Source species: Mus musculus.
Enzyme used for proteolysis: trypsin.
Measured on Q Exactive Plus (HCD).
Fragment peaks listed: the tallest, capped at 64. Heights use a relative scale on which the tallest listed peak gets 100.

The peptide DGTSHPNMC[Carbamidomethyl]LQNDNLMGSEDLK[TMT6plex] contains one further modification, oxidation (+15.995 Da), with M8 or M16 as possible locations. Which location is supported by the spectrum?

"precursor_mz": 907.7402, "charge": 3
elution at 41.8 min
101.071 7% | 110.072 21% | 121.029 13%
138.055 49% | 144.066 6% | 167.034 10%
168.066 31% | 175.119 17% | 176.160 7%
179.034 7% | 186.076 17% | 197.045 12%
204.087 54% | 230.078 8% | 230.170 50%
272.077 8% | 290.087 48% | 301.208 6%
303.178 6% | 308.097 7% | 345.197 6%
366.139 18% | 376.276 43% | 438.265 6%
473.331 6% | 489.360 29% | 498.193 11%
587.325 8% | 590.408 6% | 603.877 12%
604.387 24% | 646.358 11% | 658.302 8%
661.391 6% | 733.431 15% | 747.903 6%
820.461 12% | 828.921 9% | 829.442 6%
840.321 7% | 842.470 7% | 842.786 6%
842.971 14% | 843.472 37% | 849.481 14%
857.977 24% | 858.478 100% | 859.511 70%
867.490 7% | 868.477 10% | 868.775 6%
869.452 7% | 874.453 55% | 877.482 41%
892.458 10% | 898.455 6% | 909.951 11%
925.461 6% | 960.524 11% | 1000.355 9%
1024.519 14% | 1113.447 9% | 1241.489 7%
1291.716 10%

Site assignment: M16 (DGTSHPNMC[Carbamidomethyl]LQNDNLM[Oxidation]GSEDLK[TMT6plex]). A fit to b9 at 1000.355, y7 at 1024.519 and b10 at 1113.447 is obtained with M16 and not with M8.

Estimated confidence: high, 99%
Ions assigned:
y1	376.276
y2	489.360
y3	604.387
y4	733.431
y5	820.461
y6	877.482
y7	1024.519
b5	498.193
b9	1000.355
b10	1113.447
y7-CH4SO	960.524
imm. Q	101.071
imm. H	110.072
intact tag	230.170